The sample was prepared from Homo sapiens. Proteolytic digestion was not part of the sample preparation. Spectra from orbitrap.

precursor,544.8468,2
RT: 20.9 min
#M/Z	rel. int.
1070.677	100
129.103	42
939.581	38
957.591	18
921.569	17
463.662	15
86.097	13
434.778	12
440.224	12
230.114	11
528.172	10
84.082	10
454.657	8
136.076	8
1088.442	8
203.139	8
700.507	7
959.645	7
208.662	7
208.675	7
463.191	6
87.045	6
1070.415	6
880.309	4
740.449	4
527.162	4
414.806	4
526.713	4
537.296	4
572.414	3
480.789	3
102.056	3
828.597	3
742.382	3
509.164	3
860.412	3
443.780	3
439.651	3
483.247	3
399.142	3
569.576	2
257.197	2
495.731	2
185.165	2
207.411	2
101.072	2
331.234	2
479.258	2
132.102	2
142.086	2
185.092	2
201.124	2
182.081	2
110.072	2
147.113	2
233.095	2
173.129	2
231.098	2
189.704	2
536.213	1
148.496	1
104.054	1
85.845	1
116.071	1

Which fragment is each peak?
K-NH3 immonium at 84.082 | L/I immonium at 86.097 | a1 at 102.056 | M immonium at 104.054 | y1 at 132.102 | y2 at 203.139 | a2 at 233.095 | y3 at 331.234 | y7++ at 414.806 | b7-H2O++ at 434.778 | b7++ at 443.780 | y5 at 572.414 | y6 at 700.507 | b6-H2O at 740.449 | y7 at 828.597 | b8-H2O at 939.581 | b8 at 957.591 | y8 at 959.645

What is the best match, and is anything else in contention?
EMKKKLKAL
How sure: 0.99

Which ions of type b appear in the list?
b7 and b8.

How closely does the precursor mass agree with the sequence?
The computed m/z is 544.8466; the error is therefore +0.3 ppm.

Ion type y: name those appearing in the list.
y1, y2, y3, y5, y6, y7 and y8.